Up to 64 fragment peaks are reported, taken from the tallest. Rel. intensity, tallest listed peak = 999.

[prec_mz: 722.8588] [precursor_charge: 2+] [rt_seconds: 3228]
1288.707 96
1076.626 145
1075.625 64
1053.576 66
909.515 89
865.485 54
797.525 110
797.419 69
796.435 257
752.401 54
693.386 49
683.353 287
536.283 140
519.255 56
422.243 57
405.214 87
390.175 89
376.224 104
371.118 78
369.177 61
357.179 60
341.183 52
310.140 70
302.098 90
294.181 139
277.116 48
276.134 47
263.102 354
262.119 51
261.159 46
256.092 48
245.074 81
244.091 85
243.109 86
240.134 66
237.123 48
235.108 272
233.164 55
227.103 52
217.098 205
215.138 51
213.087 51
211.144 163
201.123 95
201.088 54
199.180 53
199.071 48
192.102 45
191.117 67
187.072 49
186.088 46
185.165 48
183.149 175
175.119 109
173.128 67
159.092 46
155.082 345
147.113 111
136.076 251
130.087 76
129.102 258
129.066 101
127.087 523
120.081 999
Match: FDEGSIIFNQFK [almost certain, 99%]
Modifications: none
Elemental formula: C68H97N15O20
Calculated mass: 1443.7034 Da
Precursor mass error: -0.3 ppm
Intensity explained: 44%
Backbone bonds with an ion: 9 of 11
Source protein: ATP synthase F(1) complex subunit gamma, mitochondrial (Atp5f1c, Q91VR2)
Order not fixed by the main ion series: F1-D2, G4-S5
Marked peaks:
120.08: imm(F)
129.10: y(1)-H2O
130.09: y(1)-NH3
147.11: y(1)
235.11: a(2)
263.10: b(2)
294.18: y(2)
302.10: internal DEG
390.18: internal FNQ
405.21: y(3)-NH3
422.24: y(3)
519.26: y(4)-NH3
536.28: y(4)
683.35: y(5)
796.44: y(6)
909.52: y(7)
1053.58: y(9)

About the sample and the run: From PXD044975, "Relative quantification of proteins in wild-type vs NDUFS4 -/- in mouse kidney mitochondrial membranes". The sample was obtained from Mus musculus. Cleaved with trypsin. Instrument = Q Exactive HF; fragmentation = HCD.